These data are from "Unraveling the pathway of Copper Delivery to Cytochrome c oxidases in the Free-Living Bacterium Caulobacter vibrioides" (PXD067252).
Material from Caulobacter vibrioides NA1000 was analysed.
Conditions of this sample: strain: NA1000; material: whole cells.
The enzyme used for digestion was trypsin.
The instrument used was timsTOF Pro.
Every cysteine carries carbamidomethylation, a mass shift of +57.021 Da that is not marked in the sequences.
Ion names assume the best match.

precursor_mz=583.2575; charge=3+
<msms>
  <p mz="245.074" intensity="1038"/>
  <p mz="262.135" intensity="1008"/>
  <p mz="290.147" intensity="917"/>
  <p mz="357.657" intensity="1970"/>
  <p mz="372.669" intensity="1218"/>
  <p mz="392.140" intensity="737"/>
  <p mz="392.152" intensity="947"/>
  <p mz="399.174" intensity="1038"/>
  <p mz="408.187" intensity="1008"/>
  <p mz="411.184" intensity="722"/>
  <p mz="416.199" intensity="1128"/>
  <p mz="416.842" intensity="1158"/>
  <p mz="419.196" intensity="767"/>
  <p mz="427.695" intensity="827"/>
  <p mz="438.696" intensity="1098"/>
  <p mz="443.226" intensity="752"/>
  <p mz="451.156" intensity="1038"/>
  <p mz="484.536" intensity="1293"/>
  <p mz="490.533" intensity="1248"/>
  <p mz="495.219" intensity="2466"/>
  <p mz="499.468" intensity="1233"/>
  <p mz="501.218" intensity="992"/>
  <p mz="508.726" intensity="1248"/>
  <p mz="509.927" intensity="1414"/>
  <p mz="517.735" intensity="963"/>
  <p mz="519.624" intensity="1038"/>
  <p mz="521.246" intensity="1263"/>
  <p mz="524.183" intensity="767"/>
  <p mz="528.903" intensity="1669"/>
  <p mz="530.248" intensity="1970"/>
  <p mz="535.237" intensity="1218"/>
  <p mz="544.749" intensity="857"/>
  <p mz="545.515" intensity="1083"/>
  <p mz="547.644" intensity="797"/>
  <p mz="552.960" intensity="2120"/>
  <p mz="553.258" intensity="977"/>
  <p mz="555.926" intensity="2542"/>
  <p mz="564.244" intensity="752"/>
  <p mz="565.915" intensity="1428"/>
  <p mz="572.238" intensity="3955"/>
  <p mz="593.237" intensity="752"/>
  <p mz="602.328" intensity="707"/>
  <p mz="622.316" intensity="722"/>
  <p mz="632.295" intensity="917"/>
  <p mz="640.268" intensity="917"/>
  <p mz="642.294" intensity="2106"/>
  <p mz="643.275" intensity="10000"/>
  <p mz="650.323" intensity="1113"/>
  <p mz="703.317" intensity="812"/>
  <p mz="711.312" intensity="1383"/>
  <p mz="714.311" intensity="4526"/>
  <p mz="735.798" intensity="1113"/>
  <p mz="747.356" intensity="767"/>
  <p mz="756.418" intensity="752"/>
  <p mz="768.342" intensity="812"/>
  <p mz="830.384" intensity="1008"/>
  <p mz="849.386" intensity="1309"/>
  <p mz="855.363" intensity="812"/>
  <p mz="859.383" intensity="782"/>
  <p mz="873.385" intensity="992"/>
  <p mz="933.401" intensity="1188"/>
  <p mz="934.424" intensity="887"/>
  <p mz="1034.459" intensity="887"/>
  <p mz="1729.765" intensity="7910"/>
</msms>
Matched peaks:
mz,ion
262.14,y2
572.24,y4
643.28,y5
714.31,y6
357.66,y6^2+
408.19,y7^2+
642.29,b5
438.70,b7^2+
933.40,b8
1034.46,b9
517.74,b9^2+
553.26,b10^2+
392.15,y3-17
399.17,y7-18^2+
855.36,y8-17
427.70,y8-18^2+
501.22,y9-18^2+
544.75,y10-18^2+
735.80,y13-17^2+
711.31,b6-18
508.73,b9-18^2+
245.07,internal DE
495.22,internal IHDE
Top candidate: FIHDESFGTAAYM[Oxidation]DK
Est. probability: 99%
Lower-ranked matches: -
Modified residues: oxidation on M13
Elemental formula: C78H110N18O26S
Calculated mass: 1746.7559 Da
Error: -3.0 ppm
Matched intensity: 45%
Protein match: Ribosome-binding factor A (rbfA, B8GWZ3)
Residues: 111-125
Precursor neutral mass: 1746.751 Da
Residues the ladder does not order: F1-E5, S6-F7, Y12-M13, D14-K15